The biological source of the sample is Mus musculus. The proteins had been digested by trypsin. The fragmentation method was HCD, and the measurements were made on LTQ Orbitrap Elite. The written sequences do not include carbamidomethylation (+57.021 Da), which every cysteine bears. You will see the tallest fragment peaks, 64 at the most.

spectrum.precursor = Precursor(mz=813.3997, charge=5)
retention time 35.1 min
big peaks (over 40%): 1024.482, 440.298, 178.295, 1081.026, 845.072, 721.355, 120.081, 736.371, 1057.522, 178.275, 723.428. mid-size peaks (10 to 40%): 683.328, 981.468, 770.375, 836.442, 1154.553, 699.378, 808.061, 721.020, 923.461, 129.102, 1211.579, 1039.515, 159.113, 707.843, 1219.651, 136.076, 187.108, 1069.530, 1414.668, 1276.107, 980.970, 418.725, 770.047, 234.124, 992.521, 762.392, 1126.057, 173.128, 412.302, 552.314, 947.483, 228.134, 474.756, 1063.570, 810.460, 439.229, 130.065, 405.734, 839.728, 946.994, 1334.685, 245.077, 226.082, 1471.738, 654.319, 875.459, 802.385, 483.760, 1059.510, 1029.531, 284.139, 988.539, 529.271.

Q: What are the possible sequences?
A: LRGLPWSCSIEDVQNFLSDCTIHDGVAGVHFIYTR
Conf.: secure, 99%
Not ruled out: none in contention

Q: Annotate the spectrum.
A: {"1024.482": "y18++", "440.298": "b4", "1081.026": "y19++", "721.355": "y19+++ isotope", "120.081": "imm. F", "736.371": "y13++", "1057.522": "b9", "723.428": "b6", "683.328": "y18+++", "981.468": "y17++ isotope", "770.375": "y20+++ isotope", "836.442": "y6", "1154.553": "y20++", "699.378": "y5", "808.061": "y21+++", "721.020": "y19+++", "923.461": "y16++", "1211.579": "y21++", "1039.515": "b9-H2O", "707.843": "b12++", "1219.651": "y11", "136.076": "imm. Y", "1414.668": "b12", "980.970": "y17++", "418.725": "y6++", "770.047": "y20+++", "992.521": "y8", "412.302": "a4", "552.314": "y4", "228.134": "internal-VQ", "1063.570": "y9", "810.460": "b7", "439.229": "y3", "405.734": "b7++", "1334.685": "y12", "245.077": "internal-ED", "1471.738": "y13", "654.319": "y17+++", "1029.531": "a9", "284.139": "internal-PW", "529.271": "b9++"}

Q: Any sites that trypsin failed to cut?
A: 1 skipped, after R2.

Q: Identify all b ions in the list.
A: b4, b6, b7, b9 and b12.

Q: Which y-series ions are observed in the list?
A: y3, y4, y5, y6, y8, y9, y11, y12, y13, y16, y17, y18, y19, y20 and y21.